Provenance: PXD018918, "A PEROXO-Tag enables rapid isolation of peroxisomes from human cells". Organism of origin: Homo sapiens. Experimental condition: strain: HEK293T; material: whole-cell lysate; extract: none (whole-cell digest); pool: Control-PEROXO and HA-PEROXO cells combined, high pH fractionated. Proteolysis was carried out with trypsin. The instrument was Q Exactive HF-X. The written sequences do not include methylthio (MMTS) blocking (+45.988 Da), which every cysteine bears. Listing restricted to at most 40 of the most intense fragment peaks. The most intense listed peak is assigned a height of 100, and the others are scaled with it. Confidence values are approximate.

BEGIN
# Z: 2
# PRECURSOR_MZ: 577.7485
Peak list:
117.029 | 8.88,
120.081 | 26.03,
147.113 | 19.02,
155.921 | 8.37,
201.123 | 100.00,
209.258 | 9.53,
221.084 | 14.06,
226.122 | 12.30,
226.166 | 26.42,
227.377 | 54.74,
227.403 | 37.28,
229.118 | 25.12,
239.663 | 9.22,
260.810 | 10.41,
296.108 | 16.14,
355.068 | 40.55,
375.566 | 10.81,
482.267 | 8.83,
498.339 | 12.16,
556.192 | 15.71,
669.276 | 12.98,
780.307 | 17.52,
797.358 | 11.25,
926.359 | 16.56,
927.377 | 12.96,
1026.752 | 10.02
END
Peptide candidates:
#1 DLEQLMECK - 99%
Modifications: only the fixed ones
Monoisotopic mass: 1153.4818 Da
Precursor mass error: +0.6 ppm
Intensity explained: 38%
Protein: Intraflagellar transport protein 81 homolog (IFT81, Q8WYA0)
Protein's organism: Homo sapiens
Matched peaks: 147.113 (y1); 201.123 (a2); 229.118 (b2); 296.108 (y2); 556.192 (y4); 669.276 (y5); 780.307 (y6-NH3)